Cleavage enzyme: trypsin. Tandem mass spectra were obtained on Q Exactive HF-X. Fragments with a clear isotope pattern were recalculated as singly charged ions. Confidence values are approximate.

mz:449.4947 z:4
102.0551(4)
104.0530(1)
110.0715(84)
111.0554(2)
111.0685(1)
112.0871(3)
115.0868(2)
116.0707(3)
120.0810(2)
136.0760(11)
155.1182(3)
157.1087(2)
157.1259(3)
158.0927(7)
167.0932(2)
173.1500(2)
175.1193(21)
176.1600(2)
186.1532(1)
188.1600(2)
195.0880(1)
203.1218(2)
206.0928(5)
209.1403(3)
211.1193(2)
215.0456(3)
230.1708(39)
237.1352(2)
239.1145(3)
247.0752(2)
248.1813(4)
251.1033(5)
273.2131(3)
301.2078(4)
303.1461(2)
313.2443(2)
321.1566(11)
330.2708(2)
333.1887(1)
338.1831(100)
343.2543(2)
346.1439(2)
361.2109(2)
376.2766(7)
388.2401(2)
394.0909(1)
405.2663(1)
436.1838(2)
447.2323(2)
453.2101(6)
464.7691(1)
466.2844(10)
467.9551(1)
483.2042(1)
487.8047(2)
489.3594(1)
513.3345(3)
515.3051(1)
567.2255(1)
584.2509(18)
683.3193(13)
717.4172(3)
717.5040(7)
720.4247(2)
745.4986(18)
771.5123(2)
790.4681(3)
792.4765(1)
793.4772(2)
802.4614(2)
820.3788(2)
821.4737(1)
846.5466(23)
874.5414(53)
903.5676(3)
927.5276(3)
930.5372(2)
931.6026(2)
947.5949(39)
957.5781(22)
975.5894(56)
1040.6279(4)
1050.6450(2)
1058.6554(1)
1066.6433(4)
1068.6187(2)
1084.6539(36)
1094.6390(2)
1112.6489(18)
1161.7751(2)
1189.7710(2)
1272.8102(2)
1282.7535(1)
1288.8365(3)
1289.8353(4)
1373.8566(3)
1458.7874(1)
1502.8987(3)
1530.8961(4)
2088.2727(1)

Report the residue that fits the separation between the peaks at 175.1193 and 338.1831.
The gap is 163.0638, which matches tyrosine (Y), residue mass 163.0633.

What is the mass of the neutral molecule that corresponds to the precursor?
Neutral mass: 1793.950 Da; formula: (m/z − 1.00728) × 4.

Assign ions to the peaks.
y(1) +R at 175.1193, y(2) +Y at 338.1831, y(3) +D at 453.2101, y(4) +M at 584.2509, y(5) +V at 683.3193, y(6) +H at 820.3788, b(1) +[TMT6plex]-A at 301.2078, b(2) +S at 388.2401, b(3) +K[TMT6plex] at 745.4986, b(4) +E at 874.5414, b(5) +T at 975.5894, b(6) +H at 1112.6489, y(1)-H2O at 157.1087, y(1)-NH3 at 158.0927, y(2)-NH3 at 321.1566, y(3)-NH3 at 436.1838, y(4)-NH3 at 567.2255, b(5)-H2O at 957.5781, b(6)-H2O at 1094.6390, a(1) at 273.2131, a(3) at 717.5040, a(4) at 846.5466, a(5) at 947.5949, a(6) at 1084.6539, HV-CO internal at 209.1403, TH-CO internal at 211.1193, HV internal at 237.1352, TH internal at 239.1145, MD internal at 247.0752, VMD internal at 346.1439, HVMD internal at 483.2042, immonium E at 102.0551, immonium M at 104.0530, immonium H at 110.0715, immonium R-NH3 at 112.0871, immonium Y at 136.0760, whole tag at 230.1708

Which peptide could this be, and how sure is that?
[TMT6plex]-ASK[TMT6plex]ETHVMDYR (0.99)

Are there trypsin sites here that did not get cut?
1, C-terminal to K3.

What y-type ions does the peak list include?
y1, y2, y3, y4, y5 and y6.